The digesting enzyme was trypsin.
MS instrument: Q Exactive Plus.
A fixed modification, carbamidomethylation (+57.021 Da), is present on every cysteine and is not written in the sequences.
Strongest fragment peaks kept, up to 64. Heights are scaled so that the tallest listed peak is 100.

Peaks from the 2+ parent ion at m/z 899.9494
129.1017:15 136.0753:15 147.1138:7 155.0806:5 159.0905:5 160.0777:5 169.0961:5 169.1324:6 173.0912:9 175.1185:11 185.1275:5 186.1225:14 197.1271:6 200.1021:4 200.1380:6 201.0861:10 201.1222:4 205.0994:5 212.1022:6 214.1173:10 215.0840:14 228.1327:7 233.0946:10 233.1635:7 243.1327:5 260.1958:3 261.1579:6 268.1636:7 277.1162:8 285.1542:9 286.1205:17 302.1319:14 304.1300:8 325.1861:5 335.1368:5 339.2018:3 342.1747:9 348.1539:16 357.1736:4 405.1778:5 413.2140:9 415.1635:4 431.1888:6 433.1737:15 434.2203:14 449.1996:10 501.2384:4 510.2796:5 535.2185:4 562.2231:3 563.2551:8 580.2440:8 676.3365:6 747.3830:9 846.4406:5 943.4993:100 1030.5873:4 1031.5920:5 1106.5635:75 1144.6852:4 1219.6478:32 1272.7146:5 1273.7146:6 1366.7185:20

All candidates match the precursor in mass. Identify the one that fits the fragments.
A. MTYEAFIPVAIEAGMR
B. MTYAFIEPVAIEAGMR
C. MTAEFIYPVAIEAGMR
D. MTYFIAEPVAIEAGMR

Answer: C, MTAEFIYPVAIEAGMR.

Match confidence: 0.99
Peak annotations: 136.0753 imm. Y | 155.0806 int. TA-H2O | 169.1324 int. PV-CO | 173.0912 int. TA | 175.1185 y1 | 185.1275 int. AI | 197.1271 int. PV | 201.0861 int. AE | 205.0994 a2 | 215.0840 b2-H2O | 233.0946 b2 | 233.1635 int. FI-CO | 243.1327 int. IE | 261.1579 int. FI | 268.1636 int. PVA | 277.1162 int. EF | 286.1205 b3-H2O | 302.1319 int. TAE | 304.1300 b3 | 348.1539 int. AEF | 405.1778 a4 | 415.1635 b4-H2O | 433.1737 b4 | 434.2203 y4 | 449.1996 int. TAEF | 562.2231 b5-H2O | 563.2551 y5 | 580.2440 b5 | 676.3365 y6 | 747.3830 y7 | 846.4406 y8 | 943.4993 y9 | 1106.5635 y10 | 1219.6478 y11 | 1366.7185 y12